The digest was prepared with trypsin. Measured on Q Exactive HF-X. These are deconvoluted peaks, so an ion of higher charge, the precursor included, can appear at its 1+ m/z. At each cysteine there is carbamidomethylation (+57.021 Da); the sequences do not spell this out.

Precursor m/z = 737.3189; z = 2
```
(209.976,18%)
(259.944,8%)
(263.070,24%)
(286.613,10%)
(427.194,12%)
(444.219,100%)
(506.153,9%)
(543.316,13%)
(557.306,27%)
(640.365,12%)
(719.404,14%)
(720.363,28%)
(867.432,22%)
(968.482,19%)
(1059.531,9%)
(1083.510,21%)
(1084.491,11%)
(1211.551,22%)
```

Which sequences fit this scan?
DM[Oxidation]QDTFYLPGDR
Confidence in the match: 0.99

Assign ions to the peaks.
y4 = 444.219 | y5 = 557.306 | y6 = 720.363 | y7 = 867.432 | y8 = 968.482 | y9 = 1083.510 | y10 = 1211.551 | b2 = 263.070 | b4 = 506.153 | y4-17 = 427.194

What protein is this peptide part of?
Phenylalanine--tRNA ligase alpha subunit (pheS, A0A2P7EFP9, Synechococcus lacustris), residues 163 to 174.